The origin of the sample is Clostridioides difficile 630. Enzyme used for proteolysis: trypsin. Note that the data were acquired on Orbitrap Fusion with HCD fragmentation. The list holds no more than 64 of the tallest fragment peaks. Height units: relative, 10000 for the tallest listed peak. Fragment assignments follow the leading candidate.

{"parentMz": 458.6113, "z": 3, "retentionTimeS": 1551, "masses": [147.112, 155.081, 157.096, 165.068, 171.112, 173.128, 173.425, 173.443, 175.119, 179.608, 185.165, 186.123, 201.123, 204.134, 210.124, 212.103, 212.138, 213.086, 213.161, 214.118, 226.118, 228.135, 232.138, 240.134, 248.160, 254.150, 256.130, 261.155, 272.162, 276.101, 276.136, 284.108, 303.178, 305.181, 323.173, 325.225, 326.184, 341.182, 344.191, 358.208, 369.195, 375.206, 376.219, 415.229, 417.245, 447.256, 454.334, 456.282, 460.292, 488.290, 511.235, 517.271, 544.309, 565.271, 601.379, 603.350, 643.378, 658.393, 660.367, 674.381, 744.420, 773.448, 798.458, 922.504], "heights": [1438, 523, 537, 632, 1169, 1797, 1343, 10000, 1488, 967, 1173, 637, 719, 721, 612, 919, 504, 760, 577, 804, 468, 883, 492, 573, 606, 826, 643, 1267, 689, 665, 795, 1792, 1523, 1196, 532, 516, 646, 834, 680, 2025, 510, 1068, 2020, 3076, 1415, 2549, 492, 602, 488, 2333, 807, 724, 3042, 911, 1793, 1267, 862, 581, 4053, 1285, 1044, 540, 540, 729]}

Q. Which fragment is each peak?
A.
- y1, 147.112
- y4-H2O^2, 179.608
- b2-CH4SO, 212.138
- int(GGV), 214.118
- int(IGG), 228.135
- y2, 248.160
- b2, 276.136
- y3, 305.181
- y4-H2O, 358.208
- b3, 375.206
- y4, 376.219
- y5, 447.256
- a4, 460.292
- b4, 488.290
- b5, 601.379
- y7, 603.350
- y8, 660.367
- y9, 773.448

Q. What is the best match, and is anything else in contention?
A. M[+15.9949]KVLIIGGVAAGTK
How sure: 0.99

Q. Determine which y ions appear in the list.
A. y1, y2, y3, y4, y5, y7, y8 and y9.